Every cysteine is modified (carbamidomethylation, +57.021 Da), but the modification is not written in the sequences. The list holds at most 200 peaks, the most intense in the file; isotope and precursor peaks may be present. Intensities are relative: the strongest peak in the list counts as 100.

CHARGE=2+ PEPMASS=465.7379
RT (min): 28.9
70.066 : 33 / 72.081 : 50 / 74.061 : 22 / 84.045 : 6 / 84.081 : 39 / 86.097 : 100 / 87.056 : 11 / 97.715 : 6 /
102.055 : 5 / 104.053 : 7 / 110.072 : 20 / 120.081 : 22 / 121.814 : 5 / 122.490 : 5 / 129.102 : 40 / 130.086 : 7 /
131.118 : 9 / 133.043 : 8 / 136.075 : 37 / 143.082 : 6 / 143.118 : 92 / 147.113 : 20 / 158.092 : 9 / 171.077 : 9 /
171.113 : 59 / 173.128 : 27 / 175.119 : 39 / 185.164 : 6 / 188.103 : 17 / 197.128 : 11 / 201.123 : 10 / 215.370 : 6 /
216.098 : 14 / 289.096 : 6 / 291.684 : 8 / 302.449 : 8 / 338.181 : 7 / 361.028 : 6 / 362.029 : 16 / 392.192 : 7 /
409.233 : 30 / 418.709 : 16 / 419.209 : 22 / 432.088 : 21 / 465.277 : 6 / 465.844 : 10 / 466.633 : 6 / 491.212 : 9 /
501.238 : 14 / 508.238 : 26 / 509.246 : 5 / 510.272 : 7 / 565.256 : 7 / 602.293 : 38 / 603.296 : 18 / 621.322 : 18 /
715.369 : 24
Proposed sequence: NTLTYYR, 98%
Chemical formula: C42H63N11O13
Matched intensity: 32%
Cleavages seen: 5 of 6
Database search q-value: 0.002
Organism: Homo sapiens
Cleavage: one end was not made by the enzyme
Interpreted peaks: {"74.061": "T immonium", "86.097": "L/I immonium", "87.056": "a1", "136.075": "Y immonium", "158.092": "y1-NH3", "175.119": "y1", "188.103": "a2", "216.098": "b2", "338.181": "y2", "501.238": "y3", "602.293": "y4", "603.296": "y4 M+1", "715.369": "y5"}

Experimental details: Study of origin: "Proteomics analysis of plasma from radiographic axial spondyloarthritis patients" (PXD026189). Organism(s): Homo sapiens. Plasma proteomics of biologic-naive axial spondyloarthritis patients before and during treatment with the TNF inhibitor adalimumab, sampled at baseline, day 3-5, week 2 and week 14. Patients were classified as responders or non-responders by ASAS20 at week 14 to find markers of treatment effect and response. Experimental condition: material: depleted plasma; time: baseline; treatment: none (pre-treatment); clinical group: axial spondyloarthritis, responder. Proteins were cut into peptides with trypsin. Spectra were acquired on Q Exactive HF.